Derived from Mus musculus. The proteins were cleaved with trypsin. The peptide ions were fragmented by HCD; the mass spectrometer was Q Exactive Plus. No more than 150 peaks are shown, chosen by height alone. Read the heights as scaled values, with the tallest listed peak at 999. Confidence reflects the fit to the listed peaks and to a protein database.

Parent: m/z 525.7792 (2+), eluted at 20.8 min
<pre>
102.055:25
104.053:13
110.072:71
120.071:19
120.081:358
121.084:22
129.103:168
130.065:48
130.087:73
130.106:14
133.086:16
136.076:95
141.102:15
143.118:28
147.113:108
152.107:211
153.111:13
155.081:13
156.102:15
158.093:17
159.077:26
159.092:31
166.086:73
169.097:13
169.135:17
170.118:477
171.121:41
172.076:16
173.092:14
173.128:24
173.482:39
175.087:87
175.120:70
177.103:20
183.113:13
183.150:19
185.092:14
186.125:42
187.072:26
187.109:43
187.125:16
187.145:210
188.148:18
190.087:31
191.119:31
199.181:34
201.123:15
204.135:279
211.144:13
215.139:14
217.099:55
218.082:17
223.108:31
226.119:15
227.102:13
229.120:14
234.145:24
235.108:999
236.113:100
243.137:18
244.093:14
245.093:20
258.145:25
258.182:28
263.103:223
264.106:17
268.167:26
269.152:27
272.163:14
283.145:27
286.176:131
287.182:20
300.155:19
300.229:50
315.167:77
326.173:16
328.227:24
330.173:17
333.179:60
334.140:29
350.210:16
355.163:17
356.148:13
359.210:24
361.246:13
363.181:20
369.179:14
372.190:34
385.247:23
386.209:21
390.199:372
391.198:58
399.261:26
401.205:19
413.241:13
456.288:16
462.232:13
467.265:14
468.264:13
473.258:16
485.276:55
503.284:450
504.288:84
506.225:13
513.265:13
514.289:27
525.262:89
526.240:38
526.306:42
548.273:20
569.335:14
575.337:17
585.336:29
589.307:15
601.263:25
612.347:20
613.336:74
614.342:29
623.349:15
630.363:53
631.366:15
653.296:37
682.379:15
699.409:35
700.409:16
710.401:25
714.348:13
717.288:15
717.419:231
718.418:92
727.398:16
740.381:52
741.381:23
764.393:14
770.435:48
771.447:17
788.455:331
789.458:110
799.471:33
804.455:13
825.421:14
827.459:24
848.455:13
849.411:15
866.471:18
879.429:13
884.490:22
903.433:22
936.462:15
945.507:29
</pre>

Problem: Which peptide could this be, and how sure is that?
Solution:
- DFAK(hib)LGEGK 90%

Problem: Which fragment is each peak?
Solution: 235.108 a2; 503.284 y5; 390.199 y4; 120.081 imm F; 788.455 y7; 204.135 y2; 717.419 y6; 263.103 b2; 129.103 y1-H2O; 286.176 int AK(hib); 789.458 y7 iso1; 147.113 y1; 236.113 a2 iso1; 718.418 y6 iso1; 504.288 y5 iso1; 315.167 y3-H2O; 130.087 y1-NH3; 333.179 y3; 391.198 y4 iso1; 485.276 y5-H2O; 300.229 int K(hib)L-CO; 187.109 y2-NH3; 186.125 y2-H2O; 699.409 y6-H2O; 372.190 y4-H2O; 334.140 b3; 258.182 int AK(hib)-CO; 514.289 int K(hib)LGE; 399.261 int AK(hib)L; 159.077 int GE-CO; 187.072 int GE; 102.055 imm E; 359.210 y6^2; 328.227 int K(hib)L; 385.247 int K(hib)LG; 121.084 imm F iso1; 548.273 b4; 245.093 b2-H2O; 287.182 int AK(hib) iso1; 300.155 int LGE; 243.137 y5-H2O^2; 264.106 b2 iso1; 700.409 y6-H2O iso1; 350.210 y6-H2O^2; 244.093 int GEG; 130.106 y1-H2O iso1

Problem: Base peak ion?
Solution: The signal at m/z 235.108 corresponds to a2, namely the first 2 residues (DF), charge 1+, minus CO.

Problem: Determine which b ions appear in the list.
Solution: b2, b3 and b4.

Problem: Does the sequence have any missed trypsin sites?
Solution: Count: 0.

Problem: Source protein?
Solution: AP2-associated protein kinase 1 (Aak1, Q3UHJ0), residues 713 to 721.